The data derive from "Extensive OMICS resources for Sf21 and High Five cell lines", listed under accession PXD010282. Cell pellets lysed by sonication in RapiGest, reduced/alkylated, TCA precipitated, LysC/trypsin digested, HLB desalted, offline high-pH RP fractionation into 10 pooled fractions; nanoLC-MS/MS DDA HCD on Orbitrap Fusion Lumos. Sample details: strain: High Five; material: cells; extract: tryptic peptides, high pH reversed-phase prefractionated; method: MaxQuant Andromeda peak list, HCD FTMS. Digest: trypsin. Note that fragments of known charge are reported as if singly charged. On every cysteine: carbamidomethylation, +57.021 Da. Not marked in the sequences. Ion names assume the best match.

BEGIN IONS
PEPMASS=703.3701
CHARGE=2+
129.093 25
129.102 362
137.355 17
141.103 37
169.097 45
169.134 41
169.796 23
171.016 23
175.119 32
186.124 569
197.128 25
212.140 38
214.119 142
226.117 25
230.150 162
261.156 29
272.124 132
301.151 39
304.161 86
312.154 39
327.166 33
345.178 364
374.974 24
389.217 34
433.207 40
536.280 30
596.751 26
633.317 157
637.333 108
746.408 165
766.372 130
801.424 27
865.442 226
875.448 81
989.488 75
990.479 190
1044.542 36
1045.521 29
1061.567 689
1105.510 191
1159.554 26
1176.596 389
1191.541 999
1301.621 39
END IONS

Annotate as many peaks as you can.
261.156 [y2 +NK] | 389.217 [y3 +Q] | 536.280 [y4 +F] | 637.333 [y5 +T] | 766.372 [y6 +E] | 865.442 [y7 +V] | 1061.567 [y9 +PV] | 1176.596 [y10 +D] | 230.150 [b2 +TK] | 345.178 [b3 +D] | 129.102 [y1-H2O] | 1044.542 [y9-NH3] | 1159.554 [y10-NH3] | 212.140 [b2-H2O] | 327.166 [b3-H2O] | 312.154 [int DPV]

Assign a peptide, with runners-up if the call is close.
TKDPVVETFQNK (confidence 99%)

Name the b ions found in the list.
b2 and b3.